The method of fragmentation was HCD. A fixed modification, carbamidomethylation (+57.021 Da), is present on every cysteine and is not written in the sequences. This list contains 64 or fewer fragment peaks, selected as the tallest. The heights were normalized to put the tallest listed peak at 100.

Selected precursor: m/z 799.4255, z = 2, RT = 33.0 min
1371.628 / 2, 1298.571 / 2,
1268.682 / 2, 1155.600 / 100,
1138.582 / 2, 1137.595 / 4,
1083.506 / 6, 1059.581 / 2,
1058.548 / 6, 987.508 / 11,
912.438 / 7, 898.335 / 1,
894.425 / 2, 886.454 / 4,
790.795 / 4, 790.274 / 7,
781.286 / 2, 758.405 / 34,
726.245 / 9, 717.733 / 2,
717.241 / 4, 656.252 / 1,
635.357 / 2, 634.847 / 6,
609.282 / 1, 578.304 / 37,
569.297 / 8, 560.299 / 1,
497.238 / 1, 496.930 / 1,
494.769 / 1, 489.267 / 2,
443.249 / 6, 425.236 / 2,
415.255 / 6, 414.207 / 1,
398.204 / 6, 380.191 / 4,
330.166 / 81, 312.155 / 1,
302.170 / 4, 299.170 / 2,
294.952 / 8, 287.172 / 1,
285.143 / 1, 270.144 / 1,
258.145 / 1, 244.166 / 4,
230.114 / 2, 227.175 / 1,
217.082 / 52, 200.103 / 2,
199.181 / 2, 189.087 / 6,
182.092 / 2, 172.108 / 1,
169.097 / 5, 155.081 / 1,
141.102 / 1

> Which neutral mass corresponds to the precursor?
The value is 1596.836 Da, the product of (m/z − 1.00728) and 2.

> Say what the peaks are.
y12 at 1155.60; b3 at 330.17; b2 at 217.08; y12^2+ at 578.30; y8 at 758.41; y10 at 987.51; y12-18^2+ at 569.30; a2 at 189.09; y11 at 1058.55; a4 at 415.26; b4 at 443.25; int. PATQ at 398.20; y13^2+ at 634.85; int. PA at 169.10; a3 at 302.17; y9 at 886.45; y2 at 244.17; y12-18 at 1137.60; int. LL-28 at 199.18; y5 at 489.27; y12-17 at 1138.58; b4-18 at 425.24; y13 at 1268.68; int. TQ at 230.11; int. PAT at 270.14; y6 at 560.30; b3-18 at 312.16; int. LL at 227.18; int. PA-28 at 141.10

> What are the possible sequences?
SELLPATQPTASSAPK
Assignment confidence: 0.99

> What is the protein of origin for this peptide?
H2.0-like homeobox protein (HLX, Q14774), residues 461 to 476.

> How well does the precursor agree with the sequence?
Computed m/z 799.4252, giving +0.3 ppm error.